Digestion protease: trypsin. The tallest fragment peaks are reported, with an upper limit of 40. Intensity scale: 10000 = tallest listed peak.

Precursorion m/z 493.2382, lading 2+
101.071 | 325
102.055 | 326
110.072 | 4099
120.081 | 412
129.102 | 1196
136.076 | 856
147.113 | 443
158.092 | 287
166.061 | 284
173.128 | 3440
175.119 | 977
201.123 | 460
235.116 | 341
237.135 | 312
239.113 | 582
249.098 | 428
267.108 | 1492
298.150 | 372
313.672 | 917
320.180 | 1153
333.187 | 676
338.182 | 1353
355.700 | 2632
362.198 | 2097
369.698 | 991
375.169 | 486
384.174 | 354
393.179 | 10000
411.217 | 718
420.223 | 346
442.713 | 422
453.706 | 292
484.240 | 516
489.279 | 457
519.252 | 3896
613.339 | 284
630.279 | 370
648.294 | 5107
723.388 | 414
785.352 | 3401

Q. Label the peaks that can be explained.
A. 175.119 = y1, 333.187 = y3, 519.252 = y5, 648.294 = y6, 785.352 = y7, 393.179 = y7++, 442.713 = y8++, 201.123 = b2, 338.182 = b3, 158.092 = y1-NH3, 630.279 = y6-H2O, 384.174 = y7-H2O++, 173.128 = a2, 237.135 = internal VH, 239.113 = internal HE-CO, 249.098 = internal HE-H2O, 267.108 = internal HE, 102.055 = imm E, 110.072 = imm H

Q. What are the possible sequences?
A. TVHEGESAR
Estimated confidence: 0.99
Could also be: nothing close

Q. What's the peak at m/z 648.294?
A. The peak at m/z 648.294 is assigned to y6, which represents the last 6 residues (EGESAR), charge 1+.

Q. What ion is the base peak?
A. At m/z 393.179: y7++, corresponding to the last 7 residues (HEGESAR), charge 2+.